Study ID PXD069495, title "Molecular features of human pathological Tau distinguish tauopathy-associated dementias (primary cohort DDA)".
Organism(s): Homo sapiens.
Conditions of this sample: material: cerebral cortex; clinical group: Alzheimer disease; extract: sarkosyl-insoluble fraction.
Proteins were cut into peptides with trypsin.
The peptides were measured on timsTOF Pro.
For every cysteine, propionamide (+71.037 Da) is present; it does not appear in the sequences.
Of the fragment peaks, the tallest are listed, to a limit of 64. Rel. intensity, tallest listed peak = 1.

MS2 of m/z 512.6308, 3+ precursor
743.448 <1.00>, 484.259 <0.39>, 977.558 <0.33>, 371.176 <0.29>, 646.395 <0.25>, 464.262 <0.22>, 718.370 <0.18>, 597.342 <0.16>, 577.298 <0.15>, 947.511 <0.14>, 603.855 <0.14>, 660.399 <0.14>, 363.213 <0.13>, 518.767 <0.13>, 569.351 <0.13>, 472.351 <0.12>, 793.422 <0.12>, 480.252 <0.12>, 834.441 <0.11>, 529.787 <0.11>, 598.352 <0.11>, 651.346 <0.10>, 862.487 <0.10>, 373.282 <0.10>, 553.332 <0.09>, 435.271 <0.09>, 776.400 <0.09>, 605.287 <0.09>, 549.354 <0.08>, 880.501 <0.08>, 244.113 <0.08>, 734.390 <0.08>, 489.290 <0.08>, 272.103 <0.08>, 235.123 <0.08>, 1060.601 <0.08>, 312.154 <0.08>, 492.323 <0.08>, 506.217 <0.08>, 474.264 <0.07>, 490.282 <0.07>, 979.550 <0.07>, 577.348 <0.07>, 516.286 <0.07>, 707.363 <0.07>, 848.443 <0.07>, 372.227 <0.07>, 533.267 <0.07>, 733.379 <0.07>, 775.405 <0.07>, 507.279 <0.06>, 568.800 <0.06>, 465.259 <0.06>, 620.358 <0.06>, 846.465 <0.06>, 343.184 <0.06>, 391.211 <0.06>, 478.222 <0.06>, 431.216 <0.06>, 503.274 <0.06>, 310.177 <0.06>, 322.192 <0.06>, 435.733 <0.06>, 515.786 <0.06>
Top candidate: DTLTKPHPCVLLK (0.99)
Chemical formula: C69H118N18O19S
Monoisotopic mass: 1534.8541 Da
Matched intensity: 57%
Bond coverage: 9 of 12
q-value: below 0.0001
Observed mass: 1534.871 Da
Marked peaks:
743.448 <1.00> (y6), 484.259 <0.39> (internal-PCVL), 977.558 <0.33> (y8), 371.176 <0.29> (internal-PCV), 646.395 <0.25> (y5), 464.262 <0.22> (internal-TKPH), 718.370 <0.18> (internal-PHPCVL), 597.342 <0.16> (internal-PCVLL), 577.298 <0.15> (?), 947.511 <0.14> (?), 603.855 <0.14> (y10++), 660.399 <0.14> (y11++), 363.213 <0.13> (internal-KPH), 518.767 <0.13> (?), 569.351 <0.13> (?), 472.351 <0.12> (y4), 793.422 <0.12> (b7), 480.252 <0.12> (?), 834.441 <0.11> (?), 529.787 <0.11> (?), 598.352 <0.11> (?), 651.346 <0.10> (?), 862.487 <0.10> (?), 373.282 <0.10> (y3), 553.332 <0.09> (y9++), 435.271 <0.09> (?), 776.400 <0.09> (b7-NH3), 605.287 <0.09> (internal-PHPCV), 549.354 <0.08> (?), 880.501 <0.08> (y7), 244.113 <0.08> (?), 734.390 <0.08> (?), 489.290 <0.08> (y8++), 272.103 <0.08> (?), 235.123 <0.08> (?), 1060.601 <0.08> (?), 312.154 <0.08> (b3-H2O), 492.323 <0.08> (?), 506.217 <0.08> (internal-PHPC), 474.264 <0.07> (?), 490.282 <0.07> (?), 979.550 <0.07> (?), 577.348 <0.07> (?), 516.286 <0.07> (?), 707.363 <0.07> (?), 848.443 <0.07> (?), 372.227 <0.07> (y6++), 533.267 <0.07> (?), 733.379 <0.07> (?), 775.405 <0.07> (b7-H2O), 507.279 <0.06> (?), 568.800 <0.06> (?), 465.259 <0.06> (?), 620.358 <0.06> (?), 846.465 <0.06> (?), 343.184 <0.06> (?), 391.211 <0.06> (?), 478.222 <0.06> (?), 431.216 <0.06> (b4), 503.274 <0.06> (?), 310.177 <0.06> (?), 322.192 <0.06> (?), 435.733 <0.06> (?), 515.786 <0.06> (?)